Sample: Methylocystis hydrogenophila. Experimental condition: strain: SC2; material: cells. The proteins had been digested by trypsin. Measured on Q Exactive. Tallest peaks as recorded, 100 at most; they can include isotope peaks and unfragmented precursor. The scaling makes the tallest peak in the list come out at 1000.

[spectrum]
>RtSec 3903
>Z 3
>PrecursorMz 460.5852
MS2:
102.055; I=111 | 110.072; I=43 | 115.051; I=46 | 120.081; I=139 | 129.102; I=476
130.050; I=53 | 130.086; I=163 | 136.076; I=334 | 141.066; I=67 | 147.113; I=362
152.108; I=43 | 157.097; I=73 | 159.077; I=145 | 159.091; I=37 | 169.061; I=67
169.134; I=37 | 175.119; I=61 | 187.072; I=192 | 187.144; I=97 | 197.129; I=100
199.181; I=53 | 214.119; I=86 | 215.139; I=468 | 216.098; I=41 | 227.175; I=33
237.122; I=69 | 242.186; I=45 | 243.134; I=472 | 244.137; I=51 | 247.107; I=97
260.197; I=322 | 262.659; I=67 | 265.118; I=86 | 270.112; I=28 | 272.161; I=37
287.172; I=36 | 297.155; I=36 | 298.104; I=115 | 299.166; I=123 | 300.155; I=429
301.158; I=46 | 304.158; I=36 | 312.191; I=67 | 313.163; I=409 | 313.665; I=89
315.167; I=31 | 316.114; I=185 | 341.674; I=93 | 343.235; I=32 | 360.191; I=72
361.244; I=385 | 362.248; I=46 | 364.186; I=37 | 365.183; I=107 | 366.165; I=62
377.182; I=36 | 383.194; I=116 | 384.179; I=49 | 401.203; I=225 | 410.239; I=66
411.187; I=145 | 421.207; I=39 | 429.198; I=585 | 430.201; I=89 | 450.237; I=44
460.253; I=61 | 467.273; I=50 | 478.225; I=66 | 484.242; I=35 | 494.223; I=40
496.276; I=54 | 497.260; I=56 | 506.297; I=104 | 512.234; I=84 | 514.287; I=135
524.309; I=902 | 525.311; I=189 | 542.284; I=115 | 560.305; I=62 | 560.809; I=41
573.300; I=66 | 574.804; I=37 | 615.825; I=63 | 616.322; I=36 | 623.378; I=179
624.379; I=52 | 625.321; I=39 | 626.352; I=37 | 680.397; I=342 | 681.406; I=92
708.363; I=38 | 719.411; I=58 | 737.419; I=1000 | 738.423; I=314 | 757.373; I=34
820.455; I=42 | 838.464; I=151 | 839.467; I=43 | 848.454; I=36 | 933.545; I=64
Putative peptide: LEGELTGGVYTLK (confidence 0.99)
Modified residues: none
Theoretical neutral mass: 1378.7344 Da
Bond coverage: 11 of 12
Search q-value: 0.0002
Residues the ladder does not order: L1-E2
Matched peaks:
ion	m/z
y(7)	737.419
y(4)	524.309
b(4)	429.198
y(1)-H2O	129.102
b(2)	243.134
a(2)	215.139
b(3)	300.155
y(3)	361.244
y(1)	147.113
y(6)	680.397
imm(Y)	136.076
y(2)	260.197
y(7) isotope	738.423
a(4)	401.203
internal-EG	187.072
y(4) isotope	525.311
internal-EGE	316.114
y(5)	623.378
y(1)-NH3	130.086
y(8)	838.464
b(4)-H2O	411.187
internal-TG	159.077
a(5)	514.287
internal-EGE-H2O	298.104
b(5)	542.284
imm(E)	102.055
y(4)-H2O	506.297
internal-YT-H2O	247.107
y(6) isotope	681.406
b(4) isotope	430.201
internal-GGV	214.119
internal-YT	265.118
internal-GV	157.097
internal-YT-CO	237.122
internal-TG-H2O	141.066
y(5) 2+	312.191
internal-EG-H2O	169.061
y(4) 2+	262.659
y(9)-H2O	933.545
y(11)-H2O 2+	560.305
y(7)-H2O	719.411
y(5) isotope	624.379
b(2) isotope	244.137
y(9)-H2O 2+	467.273
y(3) isotope	362.248
internal-GG	115.051
b(3) isotope	301.158
y(2)-H2O	242.186
y(8) isotope	839.467
y(8)-H2O	820.455
internal-TGG	216.098
y(11)-H2O 2+ isotope	560.809
internal-GVYT	421.207
b(6)-H2O	625.321
a(3)	272.161
internal-VYT	364.186
internal-GGVY	377.182
b(8)	757.373
y(3)-H2O	343.235
internal-TGGV	315.167